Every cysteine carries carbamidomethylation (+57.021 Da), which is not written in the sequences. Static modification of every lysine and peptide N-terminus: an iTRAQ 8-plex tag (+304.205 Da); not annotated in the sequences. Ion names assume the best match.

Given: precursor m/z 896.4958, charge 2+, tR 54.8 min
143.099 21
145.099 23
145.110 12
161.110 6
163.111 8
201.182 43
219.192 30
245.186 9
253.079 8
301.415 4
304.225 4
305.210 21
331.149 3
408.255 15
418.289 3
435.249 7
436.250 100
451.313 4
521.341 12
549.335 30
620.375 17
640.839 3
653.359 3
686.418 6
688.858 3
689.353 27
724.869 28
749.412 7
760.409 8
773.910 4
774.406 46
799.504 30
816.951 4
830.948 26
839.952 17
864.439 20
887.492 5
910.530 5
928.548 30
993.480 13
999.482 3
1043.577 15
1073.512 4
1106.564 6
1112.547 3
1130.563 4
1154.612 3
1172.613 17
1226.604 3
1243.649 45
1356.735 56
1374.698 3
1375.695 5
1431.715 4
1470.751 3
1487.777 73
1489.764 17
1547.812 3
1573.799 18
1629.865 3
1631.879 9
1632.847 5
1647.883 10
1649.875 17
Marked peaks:
245.186	y2 +LL
686.418	y6
799.504	y7 +L
928.548	y8 +E
1043.577	y9 +D
1172.613	y10 +E
1243.649	y11 +A
1356.735	y12 +L
436.250	b1 +M
549.335	b2 +L
620.375	b3 +A
749.412	b4 +E
864.439	b5 +D
993.480	b6 +E
1106.564	b7 +L
689.353	b9++ +RD
724.869	b10++ +A
1547.812	b11 +V
774.406	b11++
830.948	b12++ +L
910.530	y8-H2O
1154.612	y10-H2O
1226.604	y11-NH3
1431.715	b10-NH3
408.255	a1
521.341	a2
887.492	p-H2O++
305.210	intact tag
Top hit: MLAEDELRDAVLL (99%)
Modifications: only the fixed ones
Intensity explained: 60%
Backbone bonds with an ion: 11 of 12
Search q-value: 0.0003
From protein: small monomeric GTPase (C7M84_010492, A0A3R7MW78)
Position in protein: 177-189
Precursor neutral mass: 1790.977 Da
Peptide ends: one end was not made by the enzyme
Residues whose order the peaks leave open: R8-D9

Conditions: The sample was taken from Penaeus vannamei. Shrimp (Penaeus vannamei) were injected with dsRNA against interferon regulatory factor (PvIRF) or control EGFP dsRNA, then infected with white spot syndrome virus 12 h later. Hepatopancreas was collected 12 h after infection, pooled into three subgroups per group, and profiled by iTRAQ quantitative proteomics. Conditions of this sample: material: hepatopancreas; treatment: white spot syndrome virus infection; time: 12 h post infection. The sample was digested using trypsin. The instrument in this experiment was Q Exactive HF.